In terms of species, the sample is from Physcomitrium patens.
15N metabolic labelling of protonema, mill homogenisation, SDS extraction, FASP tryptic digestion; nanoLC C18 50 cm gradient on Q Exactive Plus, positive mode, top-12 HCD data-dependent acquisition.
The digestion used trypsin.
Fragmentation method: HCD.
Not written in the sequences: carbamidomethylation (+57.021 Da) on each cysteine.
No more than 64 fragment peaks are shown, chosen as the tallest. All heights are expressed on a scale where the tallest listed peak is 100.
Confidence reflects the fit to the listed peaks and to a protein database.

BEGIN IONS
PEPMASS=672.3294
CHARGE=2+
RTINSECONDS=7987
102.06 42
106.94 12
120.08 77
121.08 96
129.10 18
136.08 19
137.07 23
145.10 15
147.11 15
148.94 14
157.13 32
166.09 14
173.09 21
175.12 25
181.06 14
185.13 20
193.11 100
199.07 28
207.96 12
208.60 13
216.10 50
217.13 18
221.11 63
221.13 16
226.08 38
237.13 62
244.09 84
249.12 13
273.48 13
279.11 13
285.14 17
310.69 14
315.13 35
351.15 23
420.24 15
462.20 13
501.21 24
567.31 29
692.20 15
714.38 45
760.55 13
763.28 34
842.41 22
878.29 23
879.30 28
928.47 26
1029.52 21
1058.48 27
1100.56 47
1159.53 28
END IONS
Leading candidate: NEATDVFFATTK, 99%
Modifications: none | Molecular formula: C60H90N14O21 | Theoretical neutral mass: 1342.6405 Da | Error: +2.8 ppm | Intensity explained: 37% | Backbone bonds with an ion: 7 of 11 | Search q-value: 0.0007 | From protein: Coatomer subunit gamma (LOC112282771, A9S1S1) | Residues: 68-79 | Species: Physcomitrium patens | Order not shown by the fragments: N1-E2, D5-V6, A9-T11
Peaks accounted for: y1 (147.11); y4 (420.24); y5 (567.31); y6 (714.38); y8 (928.47); y9 (1029.52); y10 (1100.56); b2 (244.09); b3 (315.13); y1-H2O (129.10); b2-H2O (226.08); a2 (216.10); immonium E (102.06); immonium F (120.08)